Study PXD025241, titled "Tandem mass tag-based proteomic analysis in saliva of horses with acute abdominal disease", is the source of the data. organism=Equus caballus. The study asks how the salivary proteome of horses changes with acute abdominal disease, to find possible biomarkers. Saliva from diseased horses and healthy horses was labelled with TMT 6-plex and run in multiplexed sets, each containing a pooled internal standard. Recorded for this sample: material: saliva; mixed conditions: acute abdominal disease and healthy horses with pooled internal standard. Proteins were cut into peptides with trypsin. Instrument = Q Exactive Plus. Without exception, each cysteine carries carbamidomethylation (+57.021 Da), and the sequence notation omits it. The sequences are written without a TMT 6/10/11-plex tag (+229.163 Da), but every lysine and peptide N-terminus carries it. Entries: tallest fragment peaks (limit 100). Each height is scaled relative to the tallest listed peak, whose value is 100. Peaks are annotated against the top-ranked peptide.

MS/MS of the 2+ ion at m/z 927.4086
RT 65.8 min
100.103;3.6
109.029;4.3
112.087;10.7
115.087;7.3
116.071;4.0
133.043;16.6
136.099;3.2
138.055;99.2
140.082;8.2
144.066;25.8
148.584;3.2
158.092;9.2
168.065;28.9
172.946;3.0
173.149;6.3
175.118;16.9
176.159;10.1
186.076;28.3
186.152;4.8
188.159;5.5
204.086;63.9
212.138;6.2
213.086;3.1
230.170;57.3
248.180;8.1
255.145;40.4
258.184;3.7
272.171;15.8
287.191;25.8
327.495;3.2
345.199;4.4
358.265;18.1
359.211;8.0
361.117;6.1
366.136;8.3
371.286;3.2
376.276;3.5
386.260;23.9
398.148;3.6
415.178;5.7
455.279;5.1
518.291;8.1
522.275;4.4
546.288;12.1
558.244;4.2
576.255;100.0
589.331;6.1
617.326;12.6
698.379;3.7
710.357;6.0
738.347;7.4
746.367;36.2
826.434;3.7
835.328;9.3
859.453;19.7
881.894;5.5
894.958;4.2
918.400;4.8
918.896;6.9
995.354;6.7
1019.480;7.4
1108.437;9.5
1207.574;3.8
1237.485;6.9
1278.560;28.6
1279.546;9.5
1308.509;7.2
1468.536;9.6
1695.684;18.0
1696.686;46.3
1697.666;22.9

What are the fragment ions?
{"175.118": "y1", "272.171": "y2", "576.255": "y5", "835.328": "y8", "995.354": "y9", "1108.437": "y10", "1237.485": "y11", "1308.509": "y12", "1468.536": "y13", "287.191": "b1", "386.260": "b2", "546.288": "b3", "617.326": "b4", "746.367": "b5", "859.453": "b6", "1019.480": "b7", "1278.560": "b10", "158.092": "y1-NH3", "255.145": "y2-NH3", "415.178": "y3-NH3", "558.244": "y5-H2O", "366.136": "y7-NH3^2", "358.265": "a2", "518.291": "a3", "589.331": "a4", "918.400": "precursor-H2O^2", "918.896": "precursor-NH3^2", "361.117": "int(CAE)", "112.087": "immonium R-NH3", "133.043": "immonium C(cam)", "230.170": "cleaved tag"}

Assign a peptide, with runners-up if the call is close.
1. GVCAELCSGDGSCPR (high, 99%)